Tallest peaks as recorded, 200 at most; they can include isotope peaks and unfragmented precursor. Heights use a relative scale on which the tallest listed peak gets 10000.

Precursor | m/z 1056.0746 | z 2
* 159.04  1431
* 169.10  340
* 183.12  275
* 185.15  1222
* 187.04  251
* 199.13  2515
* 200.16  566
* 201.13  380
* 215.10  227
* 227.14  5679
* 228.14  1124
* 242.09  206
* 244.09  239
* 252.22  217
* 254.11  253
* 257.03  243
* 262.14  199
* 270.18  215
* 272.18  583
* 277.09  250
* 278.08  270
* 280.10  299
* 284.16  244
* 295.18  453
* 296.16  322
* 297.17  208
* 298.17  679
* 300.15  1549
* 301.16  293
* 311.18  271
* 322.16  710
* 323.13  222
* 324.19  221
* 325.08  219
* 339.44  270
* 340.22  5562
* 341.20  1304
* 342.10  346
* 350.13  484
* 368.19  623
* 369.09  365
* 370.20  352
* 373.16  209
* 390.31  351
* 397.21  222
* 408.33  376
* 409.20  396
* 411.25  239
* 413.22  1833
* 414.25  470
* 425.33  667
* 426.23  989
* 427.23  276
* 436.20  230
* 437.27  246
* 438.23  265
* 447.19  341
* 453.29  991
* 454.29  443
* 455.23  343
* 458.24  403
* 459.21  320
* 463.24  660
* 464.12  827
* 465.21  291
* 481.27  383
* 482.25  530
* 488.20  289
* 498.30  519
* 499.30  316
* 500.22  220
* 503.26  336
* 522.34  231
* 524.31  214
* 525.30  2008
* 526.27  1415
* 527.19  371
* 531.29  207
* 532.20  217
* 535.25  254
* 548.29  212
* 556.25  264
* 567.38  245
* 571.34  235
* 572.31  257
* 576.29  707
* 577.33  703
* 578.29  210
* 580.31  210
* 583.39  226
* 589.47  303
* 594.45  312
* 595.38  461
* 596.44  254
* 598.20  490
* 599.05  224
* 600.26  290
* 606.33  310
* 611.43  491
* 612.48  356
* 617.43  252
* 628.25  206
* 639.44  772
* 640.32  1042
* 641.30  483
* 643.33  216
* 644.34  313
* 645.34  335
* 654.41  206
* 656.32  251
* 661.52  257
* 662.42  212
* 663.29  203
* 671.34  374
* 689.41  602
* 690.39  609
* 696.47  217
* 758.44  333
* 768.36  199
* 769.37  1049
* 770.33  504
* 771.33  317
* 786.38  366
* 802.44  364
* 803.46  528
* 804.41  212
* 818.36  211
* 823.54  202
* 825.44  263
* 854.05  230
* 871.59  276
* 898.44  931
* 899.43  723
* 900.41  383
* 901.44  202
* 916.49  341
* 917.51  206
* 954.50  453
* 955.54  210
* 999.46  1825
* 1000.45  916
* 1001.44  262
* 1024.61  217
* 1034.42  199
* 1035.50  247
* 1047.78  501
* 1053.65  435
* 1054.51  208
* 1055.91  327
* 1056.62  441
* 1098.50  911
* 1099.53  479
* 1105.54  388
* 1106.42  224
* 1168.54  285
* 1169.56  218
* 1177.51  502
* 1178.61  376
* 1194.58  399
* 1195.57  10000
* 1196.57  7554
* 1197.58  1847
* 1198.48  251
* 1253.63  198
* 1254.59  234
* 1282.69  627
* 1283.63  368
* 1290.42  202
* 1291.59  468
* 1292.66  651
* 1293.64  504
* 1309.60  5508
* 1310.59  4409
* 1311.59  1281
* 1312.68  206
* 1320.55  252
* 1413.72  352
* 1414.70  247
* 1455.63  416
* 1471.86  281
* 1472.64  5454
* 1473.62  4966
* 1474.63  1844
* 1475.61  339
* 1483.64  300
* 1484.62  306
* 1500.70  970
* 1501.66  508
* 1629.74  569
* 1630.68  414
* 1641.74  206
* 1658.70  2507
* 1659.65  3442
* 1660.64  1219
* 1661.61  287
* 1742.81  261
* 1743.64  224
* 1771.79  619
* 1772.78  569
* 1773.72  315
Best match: LILLWYNPVTEEDVQLR[+10.0083], probability 99%
Modifications: a heavy SILAC label on R17
Chemical formula: C92[13C]6H153N19[15N]4O28
Theoretical neutral mass: 2110.1338 Da
Precursor mass error: +0.4 ppm
From protein: Condensin complex subunit 3 (NCAPG, Q9BPX3)
Residues: 733-749
Taxon: Homo sapiens
Precursor neutral mass: 2110.135 Da
Peak assignments: y10 (1195.57), y10 iso1 (1196.57), b2 (227.14), b3 (340.22), y11 (1309.60), y12 (1472.64), y12 iso1 (1473.62), y11 iso1 (1310.59), a2 (199.13), y13 (1658.70), y4 (525.30), y8 (999.46), imm(W) (159.04), y1 (185.15), y6 (769.37), y5 (640.32), b4 (453.29), y3 (426.23), y7 or b7-H2O (898.44), y8 iso1 (1000.45), y9 (1098.50), b5 (639.44), b3-H2O (322.16), y2 (298.17), a4 (425.33), y14 (1771.79), y14 iso1 (1772.78), y6 iso1 (770.33), a5 (611.43), y5 iso1 (641.30), y9 iso1 (1099.53), y11-H2O (1291.59), y12-NH3 (1455.63), y3-NH3 (409.20), b6 (802.44), b7 (916.49), y3 iso1 (427.23), y13-NH3 (1641.74), b7 iso1 (917.51)

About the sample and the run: The analysed material came from Homo sapiens. Source instrument: Orbitrap Fusion. Expect fragment mass errors of up to 0.5 m/z.